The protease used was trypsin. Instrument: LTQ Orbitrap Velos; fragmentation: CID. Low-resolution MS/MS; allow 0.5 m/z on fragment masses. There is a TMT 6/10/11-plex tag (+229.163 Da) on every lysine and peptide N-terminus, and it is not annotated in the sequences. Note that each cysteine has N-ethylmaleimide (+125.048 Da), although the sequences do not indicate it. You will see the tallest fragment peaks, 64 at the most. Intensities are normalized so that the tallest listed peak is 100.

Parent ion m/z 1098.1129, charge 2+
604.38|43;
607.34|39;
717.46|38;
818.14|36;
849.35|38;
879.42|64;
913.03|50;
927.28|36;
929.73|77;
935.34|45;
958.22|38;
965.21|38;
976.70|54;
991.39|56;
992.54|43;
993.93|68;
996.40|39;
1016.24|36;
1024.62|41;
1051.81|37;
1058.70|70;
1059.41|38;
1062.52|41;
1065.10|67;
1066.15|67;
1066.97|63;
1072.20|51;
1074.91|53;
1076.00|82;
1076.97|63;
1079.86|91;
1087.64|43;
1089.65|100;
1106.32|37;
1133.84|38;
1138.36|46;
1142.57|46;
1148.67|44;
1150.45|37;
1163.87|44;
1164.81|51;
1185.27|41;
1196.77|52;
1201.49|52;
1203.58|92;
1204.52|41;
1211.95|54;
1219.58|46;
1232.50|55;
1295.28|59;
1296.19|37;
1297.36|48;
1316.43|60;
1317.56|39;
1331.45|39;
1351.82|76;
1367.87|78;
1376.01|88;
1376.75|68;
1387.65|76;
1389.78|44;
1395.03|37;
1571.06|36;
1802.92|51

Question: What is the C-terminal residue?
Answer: Lysine, K.

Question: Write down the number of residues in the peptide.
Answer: 14 residues long.

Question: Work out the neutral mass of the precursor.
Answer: It comes to 2194.211 Da, via (m/z − 1.00728) × 2.

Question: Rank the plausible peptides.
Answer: YTISNALNLMQICK
Confidence: 90%
Competing matches: nothing close

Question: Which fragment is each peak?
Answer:
* 1203.58 = y7
* 1387.65 = y9
* 879.42 = b6
* 1316.43 = y8
* 976.70 = y5
* 1802.92 = y13
* 1219.58 = b9
* 604.38 = y2
* 1204.52 = y7 13C
* 1317.56 = y8 13C
* 607.34 = b3
* 717.46 = y3

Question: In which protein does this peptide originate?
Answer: Ribonuclease P protein subunit p30 (Rpp30, O88796), residues 168 to 181.

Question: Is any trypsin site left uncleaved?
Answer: Zero missed sites.

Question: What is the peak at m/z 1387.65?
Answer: Assignment for m/z 1387.65: y9, i.e. the last 9 residues (ALNLMQICK), charge 1+.